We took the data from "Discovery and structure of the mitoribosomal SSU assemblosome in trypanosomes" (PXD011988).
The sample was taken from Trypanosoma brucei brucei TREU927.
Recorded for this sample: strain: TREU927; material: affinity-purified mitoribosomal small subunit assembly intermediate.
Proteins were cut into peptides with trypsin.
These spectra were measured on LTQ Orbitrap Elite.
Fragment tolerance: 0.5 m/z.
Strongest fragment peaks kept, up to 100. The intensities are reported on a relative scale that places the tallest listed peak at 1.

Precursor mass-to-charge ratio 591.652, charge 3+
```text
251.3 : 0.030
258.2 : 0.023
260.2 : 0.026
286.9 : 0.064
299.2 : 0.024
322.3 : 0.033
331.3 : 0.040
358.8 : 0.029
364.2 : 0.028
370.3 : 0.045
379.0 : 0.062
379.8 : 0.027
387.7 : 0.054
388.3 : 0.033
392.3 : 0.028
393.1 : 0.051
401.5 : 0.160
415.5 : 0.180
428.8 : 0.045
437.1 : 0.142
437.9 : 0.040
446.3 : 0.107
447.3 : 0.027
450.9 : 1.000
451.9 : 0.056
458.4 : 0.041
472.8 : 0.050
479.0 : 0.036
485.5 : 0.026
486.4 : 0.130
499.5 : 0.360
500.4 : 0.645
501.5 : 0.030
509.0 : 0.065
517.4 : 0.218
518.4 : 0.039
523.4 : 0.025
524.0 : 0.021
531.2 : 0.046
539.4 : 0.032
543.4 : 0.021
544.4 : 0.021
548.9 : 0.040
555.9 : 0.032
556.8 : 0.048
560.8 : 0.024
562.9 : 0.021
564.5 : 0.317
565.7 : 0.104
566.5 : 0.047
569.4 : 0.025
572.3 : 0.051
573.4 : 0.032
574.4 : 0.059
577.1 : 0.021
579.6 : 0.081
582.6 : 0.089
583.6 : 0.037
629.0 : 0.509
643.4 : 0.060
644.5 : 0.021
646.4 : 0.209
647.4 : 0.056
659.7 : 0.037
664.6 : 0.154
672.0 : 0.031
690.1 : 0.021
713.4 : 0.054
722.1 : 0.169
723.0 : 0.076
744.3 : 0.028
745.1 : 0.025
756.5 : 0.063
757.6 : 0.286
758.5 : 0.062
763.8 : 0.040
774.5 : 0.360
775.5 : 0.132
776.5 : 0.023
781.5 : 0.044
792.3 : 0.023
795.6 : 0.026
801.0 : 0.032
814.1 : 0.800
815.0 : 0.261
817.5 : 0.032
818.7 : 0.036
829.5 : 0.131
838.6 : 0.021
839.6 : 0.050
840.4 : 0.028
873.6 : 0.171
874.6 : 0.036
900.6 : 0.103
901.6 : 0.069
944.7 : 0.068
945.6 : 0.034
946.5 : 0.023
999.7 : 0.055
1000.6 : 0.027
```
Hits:
1. HIHLAAWAVQEADALK	0.99
PTMs: none
Share of listed intensity explained: 63%
Bond coverage: 12 of 15
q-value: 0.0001
Protein's organism: Trypanosoma brucei
Precursor neutral mass: 1771.934 Da
Order not shown by the fragments: H1-H3, L4-A5
Annotated peaks:
ion	m/z
y3	331.3
b3-H2O	370.3
b3	388.3
b7++	415.5
y4	446.3
y4 iso1	447.3
b8++	450.9
b9++	500.4
y5	517.4
y5 iso1	518.4
b10++	564.5
b5	572.3
b11++	629.0
b6	643.4
b6 iso1	644.5
y6	646.4
y6 iso1	647.4
b12++	664.6
b13++	722.1
b14++	757.6
y7	774.5
y7 iso1	775.5
b15++	814.1
b7	829.5
y8	873.6
y8 iso1	874.6
b8	900.6
b8 iso1	901.6
b9	999.7
b9 iso1	1000.6